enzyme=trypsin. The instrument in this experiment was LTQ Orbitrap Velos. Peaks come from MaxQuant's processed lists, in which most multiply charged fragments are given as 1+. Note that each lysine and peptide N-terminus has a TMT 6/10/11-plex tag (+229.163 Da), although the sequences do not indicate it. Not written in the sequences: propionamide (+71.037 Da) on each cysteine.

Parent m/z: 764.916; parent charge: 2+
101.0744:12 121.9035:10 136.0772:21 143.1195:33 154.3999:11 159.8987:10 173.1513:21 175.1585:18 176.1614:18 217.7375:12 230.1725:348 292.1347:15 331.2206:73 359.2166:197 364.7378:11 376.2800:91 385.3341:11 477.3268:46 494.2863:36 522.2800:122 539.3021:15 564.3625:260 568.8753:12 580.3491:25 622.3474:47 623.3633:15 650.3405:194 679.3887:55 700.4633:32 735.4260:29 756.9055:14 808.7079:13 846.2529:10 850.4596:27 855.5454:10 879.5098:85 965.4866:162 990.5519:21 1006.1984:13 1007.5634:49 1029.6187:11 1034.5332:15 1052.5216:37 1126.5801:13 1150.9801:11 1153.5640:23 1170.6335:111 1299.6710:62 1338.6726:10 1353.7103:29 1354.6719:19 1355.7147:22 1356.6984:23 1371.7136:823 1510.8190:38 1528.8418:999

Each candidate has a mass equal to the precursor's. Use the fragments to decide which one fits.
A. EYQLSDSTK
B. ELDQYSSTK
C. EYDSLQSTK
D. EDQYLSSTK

Answer: A
b and y ions matched to peaks: 14 for A, 8 for B, 10 for C and 8 for D.

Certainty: 99%
Annotated peaks: 1528.8418 = precursor, 230.1725 = whole tag, 564.3625 = y3, 359.2166 = b1, 650.3405 = b3, 965.4866 = b6, 522.2800 = b2, 1170.6335 = y8, 376.2800 = y1, 879.5098 = y6, 331.2206 = a1, 679.3887 = y4, 1007.5634 = y7, 622.3474 = a3, 477.3268 = y2, 1052.5216 = b7, 494.2863 = a2, 850.4596 = b5, 1153.5640 = b8, 136.0772 = imm Y